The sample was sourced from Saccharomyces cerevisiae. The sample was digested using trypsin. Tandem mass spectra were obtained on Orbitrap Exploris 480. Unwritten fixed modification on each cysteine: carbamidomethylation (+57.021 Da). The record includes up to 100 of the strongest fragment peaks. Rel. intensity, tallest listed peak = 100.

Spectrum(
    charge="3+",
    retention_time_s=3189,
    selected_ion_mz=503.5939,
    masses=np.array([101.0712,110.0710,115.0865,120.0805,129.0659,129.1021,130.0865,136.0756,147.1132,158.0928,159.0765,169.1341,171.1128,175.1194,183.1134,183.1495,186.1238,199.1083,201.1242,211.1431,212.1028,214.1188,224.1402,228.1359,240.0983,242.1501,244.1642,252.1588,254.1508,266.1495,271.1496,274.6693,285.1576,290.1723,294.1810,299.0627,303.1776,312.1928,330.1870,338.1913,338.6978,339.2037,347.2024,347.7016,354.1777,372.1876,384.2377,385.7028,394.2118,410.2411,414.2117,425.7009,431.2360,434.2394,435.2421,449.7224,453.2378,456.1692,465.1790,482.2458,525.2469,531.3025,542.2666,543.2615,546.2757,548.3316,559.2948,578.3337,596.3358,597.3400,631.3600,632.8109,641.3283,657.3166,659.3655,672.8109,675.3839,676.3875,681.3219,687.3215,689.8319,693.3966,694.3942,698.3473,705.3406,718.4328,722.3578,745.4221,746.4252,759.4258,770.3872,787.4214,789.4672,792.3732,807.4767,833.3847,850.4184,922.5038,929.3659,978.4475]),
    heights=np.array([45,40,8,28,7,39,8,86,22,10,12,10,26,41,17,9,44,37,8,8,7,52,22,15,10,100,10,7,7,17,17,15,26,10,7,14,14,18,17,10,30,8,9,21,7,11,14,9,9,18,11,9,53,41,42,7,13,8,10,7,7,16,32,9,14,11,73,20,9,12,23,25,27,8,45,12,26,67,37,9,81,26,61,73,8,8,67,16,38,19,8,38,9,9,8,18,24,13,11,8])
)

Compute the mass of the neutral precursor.
Mass (neutral) 1507.760 Da, computed as (m/z − 1.00728) × 3.

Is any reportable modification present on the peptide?
No.

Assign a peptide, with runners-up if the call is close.
LNRFQQYQQQR (confidence 0.99)

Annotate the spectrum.
175.1194,y(1) +R
303.1776,y(2) +Q
431.2360,y(3) +Q
559.2948,y(4) +Q
722.3578,y(5) +Y
850.4184,y(6) +Q
641.3283,y(9)++ +RFQ
698.3473,y(10)++ +N
228.1359,b(2) +LN
384.2377,b(3) +R
531.3025,b(4) +F
659.3655,b(5) +Q
330.1870,b(5)++
787.4214,b(6) +Q
394.2118,b(6)++
158.0928,y(1)-NH3
414.2117,y(3)-NH3
542.2666,y(4)-NH3
705.3406,y(5)-NH3
833.3847,y(6)-NH3
632.8109,y(9)-NH3++
689.8319,y(10)-NH3++
770.3872,b(6)-NH3
385.7028,b(6)-NH3++
759.4258,a(6)
546.2757,internal-NRFQ
101.0712,imm. Q
120.0805,imm. F
136.0756,imm. Y

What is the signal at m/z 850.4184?
The identity of the m/z 850.4184 peak is y(6): the last 6 residues (QYQQQR), charge 1+.

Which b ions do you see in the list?
b2, b3, b4, b5 and b6.